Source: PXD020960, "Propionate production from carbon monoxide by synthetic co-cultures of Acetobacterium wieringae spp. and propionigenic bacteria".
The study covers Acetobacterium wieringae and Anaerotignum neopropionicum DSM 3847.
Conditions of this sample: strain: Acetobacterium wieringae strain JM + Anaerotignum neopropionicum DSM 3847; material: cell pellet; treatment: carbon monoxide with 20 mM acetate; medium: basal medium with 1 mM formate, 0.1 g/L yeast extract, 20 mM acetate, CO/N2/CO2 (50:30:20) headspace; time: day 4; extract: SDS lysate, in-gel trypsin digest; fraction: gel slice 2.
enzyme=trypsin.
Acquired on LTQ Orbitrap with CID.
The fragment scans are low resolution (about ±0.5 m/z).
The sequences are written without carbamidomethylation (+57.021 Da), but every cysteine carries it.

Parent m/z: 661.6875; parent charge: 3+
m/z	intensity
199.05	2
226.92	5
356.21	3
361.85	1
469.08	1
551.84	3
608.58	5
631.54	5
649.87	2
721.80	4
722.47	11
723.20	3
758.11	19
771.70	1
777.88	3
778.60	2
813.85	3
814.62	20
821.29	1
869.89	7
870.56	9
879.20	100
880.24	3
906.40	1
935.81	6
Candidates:
- LLELADIIHNEPSYEVK (0.99)
Formula: C90H143N21O29; Monoisotopic mass: 1982.0361 Da; Explained intensity: 82%; Bonds covered: 8 of 16; From protein: Bifunctional purine biosynthesis protein PurH (purH, A0A5D0WJE7); Location: 349-365; Organism: Acetobacterium wieringae; Precursor neutral mass: 1982.041 Da
Fragment annotation: y15 2+ = 879.20; y14 2+ = 814.62; y13 2+ = 758.11; y12 2+ or y6 = 722.47; y16 2+ = 935.81; b2 = 226.92; b11 2+ = 631.54; y10 2+ = 608.58; b13 2+ = 723.20; b3 = 356.21; y9 2+ = 551.84